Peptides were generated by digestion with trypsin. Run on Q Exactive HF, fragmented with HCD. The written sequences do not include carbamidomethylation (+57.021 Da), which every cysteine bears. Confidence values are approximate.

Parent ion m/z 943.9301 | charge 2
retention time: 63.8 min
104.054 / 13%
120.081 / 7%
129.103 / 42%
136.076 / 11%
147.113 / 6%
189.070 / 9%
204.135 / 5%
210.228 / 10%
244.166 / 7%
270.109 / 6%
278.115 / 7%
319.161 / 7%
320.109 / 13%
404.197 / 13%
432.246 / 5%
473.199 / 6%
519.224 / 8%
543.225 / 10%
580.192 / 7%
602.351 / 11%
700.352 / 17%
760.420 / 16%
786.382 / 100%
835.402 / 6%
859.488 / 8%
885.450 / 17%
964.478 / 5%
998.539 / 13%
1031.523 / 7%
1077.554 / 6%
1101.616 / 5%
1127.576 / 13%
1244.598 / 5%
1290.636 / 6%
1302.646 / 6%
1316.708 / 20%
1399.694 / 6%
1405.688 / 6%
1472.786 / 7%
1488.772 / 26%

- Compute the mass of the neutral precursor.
  1885.846 Da, the result of (m/z minus 1.00728) times 2.

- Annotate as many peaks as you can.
  y1 at 147.113, y2 at 244.166, y3 at 404.197, y4 at 519.224, y7 at 786.382, y8 at 885.450, y9 at 998.539, y10 at 1127.576, y11 at 1290.636, b2 at 189.070, b3 at 320.109, y1-H2O at 129.103, b5-NH3 at 580.192, int YN at 278.115, int PGIDC at 543.225, Imm-M at 104.054, Imm-Y at 136.076

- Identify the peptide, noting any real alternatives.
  {"MGMYNYELVPGIDCPK": "firm, 99%"}
Probable co-eluting peptide: DTAQGVSQELVSAGLIDGK, charge 2, m/z 944.49; its peaks: y2 at 204.135, y3 at 319.161, y4 at 432.246, b5 at 473.199, y6 at 602.351, y8 at 760.420, y9 at 859.488, y11 at 1101.616, y13 at 1316.708, y15 at 1472.786